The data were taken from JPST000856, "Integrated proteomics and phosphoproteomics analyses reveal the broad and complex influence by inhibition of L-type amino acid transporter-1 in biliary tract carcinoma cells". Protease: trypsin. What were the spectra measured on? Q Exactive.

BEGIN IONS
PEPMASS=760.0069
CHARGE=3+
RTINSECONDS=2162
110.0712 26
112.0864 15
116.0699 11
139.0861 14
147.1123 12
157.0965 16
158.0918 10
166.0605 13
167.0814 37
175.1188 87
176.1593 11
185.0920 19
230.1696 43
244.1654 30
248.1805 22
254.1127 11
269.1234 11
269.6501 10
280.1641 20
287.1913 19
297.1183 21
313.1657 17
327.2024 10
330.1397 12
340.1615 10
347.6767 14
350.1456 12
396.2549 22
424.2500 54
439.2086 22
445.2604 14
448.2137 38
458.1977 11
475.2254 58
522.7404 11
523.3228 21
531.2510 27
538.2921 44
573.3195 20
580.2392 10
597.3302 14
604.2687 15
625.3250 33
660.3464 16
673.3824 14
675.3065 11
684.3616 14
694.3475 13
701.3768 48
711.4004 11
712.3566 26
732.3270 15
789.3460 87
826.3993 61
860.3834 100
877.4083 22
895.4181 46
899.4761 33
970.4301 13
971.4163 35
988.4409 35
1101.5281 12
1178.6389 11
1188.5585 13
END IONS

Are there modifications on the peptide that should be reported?
Yes, the peptide is modified: a TMT 6/10/11-plex tag on the N-terminus and phosphorylation on S7.

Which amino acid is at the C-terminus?
Residue: arginine (R).

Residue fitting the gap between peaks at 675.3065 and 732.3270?
The residue matching the gap of 57.0205 is glycine (G), residue mass 57.0215.

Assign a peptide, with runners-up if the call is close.
(+229.16)-GHNSSNS(+79.97)PSLQAGGAEGAGDR
Reliability: 98%

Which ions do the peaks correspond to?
[(110.0712, "immonium H"), (112.0864, "immonium R-NH3"), (157.0965, "internal PS-CO"), (158.0918, "y1-NH3"), (167.0814, "internal PS-H2O"), (175.1188, "y1"), (185.0920, "internal PS"), (230.1696, "intact tag"), (269.6501, "b3++"), (287.1913, "b1"), (313.1657, "b4++"), (330.1397, "y3-NH3"), (347.6767, "b5-H2O++"), (396.2549, "a2"), (424.2500, "b2"), (448.2137, "b7-H3PO4++"), (458.1977, "y5-NH3"), (475.2254, "y5"), (538.2921, "b3"), (580.2392, "b9-H2O++"), (597.3302, "a4"), (604.2687, "y6"), (625.3250, "b4"), (675.3065, "y7"), (684.3616, "a5"), (694.3475, "b5-H2O"), (712.3566, "b5"), (732.3270, "y8"), (789.3460, "y9"), (826.3993, "b6"), (860.3834, "y10"), (895.4181, "b7-H3PO4"), (970.4301, "y11-H2O"), (971.4163, "y11-NH3"), (988.4409, "y11"), (1101.5281, "y12"), (1188.5585, "y13")]

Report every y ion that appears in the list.
y1, y5, y6, y7, y8, y9, y10, y11, y12 and y13.

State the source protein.
Isoform 6 of Ankyrin repeat and KH domain-containing protein 1 (ANKHD1, Q8IWZ3-6), residues 2592 to 2612.

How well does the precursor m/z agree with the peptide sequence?
Theory gives m/z 760.0064; the error is then +0.6 ppm.

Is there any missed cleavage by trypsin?
None.